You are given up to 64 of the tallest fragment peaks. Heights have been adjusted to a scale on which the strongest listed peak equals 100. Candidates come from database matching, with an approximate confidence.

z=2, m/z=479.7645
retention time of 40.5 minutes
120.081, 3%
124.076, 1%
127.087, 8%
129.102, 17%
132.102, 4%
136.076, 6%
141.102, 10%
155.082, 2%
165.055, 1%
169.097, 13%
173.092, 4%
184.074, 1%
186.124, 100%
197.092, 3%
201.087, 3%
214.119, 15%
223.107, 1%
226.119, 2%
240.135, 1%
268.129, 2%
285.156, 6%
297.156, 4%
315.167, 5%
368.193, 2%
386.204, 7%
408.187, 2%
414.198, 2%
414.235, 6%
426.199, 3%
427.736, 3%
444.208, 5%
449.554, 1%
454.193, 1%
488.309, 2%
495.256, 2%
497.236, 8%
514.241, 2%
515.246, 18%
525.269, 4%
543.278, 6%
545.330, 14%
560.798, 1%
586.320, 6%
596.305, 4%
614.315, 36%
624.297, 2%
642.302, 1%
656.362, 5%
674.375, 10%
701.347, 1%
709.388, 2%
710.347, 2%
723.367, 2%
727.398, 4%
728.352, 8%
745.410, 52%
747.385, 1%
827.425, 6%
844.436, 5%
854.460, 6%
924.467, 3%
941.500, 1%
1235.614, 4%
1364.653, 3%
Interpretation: NVAEGKEVL, high
Modified residues: none
Theoretical neutral mass: 957.5131 Da
Precursor error: +1.4 ppm
Cleavages seen: 6 of 8
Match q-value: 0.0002
Precursor neutral mass: 957.514 Da
Peaks accounted for:
y1	132.102
int AE-28	173.092
a2	186.124
b2-17	197.092
int AE	201.087
b2	214.119
b3-17	268.129
b3	285.156
int EGK-18	297.156
int EGK	315.167
a4	386.204
b4	414.198
int GKEV	414.235
int EGKE	444.208
b5-17	454.193
y4	488.309
y5	545.330
y6-18	656.362
y6	674.375
b7-18	710.347
y7-18	727.398
b7	728.352
y7	745.410
b8	827.425

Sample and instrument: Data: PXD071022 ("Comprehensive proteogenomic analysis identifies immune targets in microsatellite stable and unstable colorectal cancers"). Sample origin: Homo sapiens. Conditions of this sample: material: primary tumor tissue (rectum); clinical group: rectum adenocarcinoma; extract: HLA class I peptides (W6/32 immunoprecipitation). The samples were not digested with a protease. Instrument = Orbitrap Ascend.